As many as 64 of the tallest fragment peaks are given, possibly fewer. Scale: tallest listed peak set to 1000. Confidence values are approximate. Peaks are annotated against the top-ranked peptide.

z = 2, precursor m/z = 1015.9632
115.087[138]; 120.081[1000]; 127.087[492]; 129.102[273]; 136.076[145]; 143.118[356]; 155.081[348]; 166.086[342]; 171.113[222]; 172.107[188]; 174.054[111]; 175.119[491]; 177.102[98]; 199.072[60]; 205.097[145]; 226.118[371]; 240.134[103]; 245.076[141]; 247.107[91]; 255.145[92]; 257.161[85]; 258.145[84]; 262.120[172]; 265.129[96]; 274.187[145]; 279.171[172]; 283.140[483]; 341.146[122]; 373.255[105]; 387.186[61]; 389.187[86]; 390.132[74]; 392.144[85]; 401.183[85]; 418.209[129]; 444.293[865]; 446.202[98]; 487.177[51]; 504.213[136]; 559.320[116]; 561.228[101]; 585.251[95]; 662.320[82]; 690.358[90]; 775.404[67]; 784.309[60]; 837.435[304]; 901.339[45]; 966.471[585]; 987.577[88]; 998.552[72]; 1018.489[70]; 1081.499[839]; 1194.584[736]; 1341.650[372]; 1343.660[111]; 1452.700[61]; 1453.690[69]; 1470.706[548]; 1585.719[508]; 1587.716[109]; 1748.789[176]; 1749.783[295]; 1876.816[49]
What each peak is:
- immonium F, 120.081
- y4, 444.293
- y9, 1081.499
- y10, 1194.584
- y8, 966.471
- y12, 1470.706
- y13, 1585.719
- a2, 127.087
- y1, 175.119
- b3, 283.140
- y11, 1341.650
- int PQ, 226.118
- int AV-CO, 143.118
- b2, 155.081
- y7, 837.435
- y14 isotope, 1749.783
- int AV, 171.113
- y14, 1748.789
- immonium Y, 136.076
- y2, 274.187
- int DE, 245.076
- a4, 418.209
- y5, 559.320
- y3, 373.255
- b5, 561.228
- b4, 446.202
- b3-H2O, 265.129
- a3, 255.145
- y6, 690.358
- y2-NH3, 257.161
- int DEF, 392.144
- y11-H2O++, 662.320
Peptide candidates:
* GPQYDEFIDEFMDAVVR, probability 99%
Formula: C91H131N21O30S
Precursor mass error: +1.3 ppm
Matched intensity: 75%
Bonds covered: 15 of 16
Neutral mass: 2029.912 Da

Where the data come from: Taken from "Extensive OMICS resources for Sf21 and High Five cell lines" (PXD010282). The study covers Spodoptera frugiperda and Trichoplusia ni. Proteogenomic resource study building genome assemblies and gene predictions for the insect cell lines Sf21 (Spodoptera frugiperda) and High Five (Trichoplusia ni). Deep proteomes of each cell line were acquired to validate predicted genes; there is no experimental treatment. Conditions of this sample: strain: Sf21; material: cells; extract: tryptic peptides, high pH reversed-phase prefractionated; method: MaxQuant Andromeda peak list, HCD FTMS. The digestion used trypsin. Note that fragments of known charge are reported as if singly charged.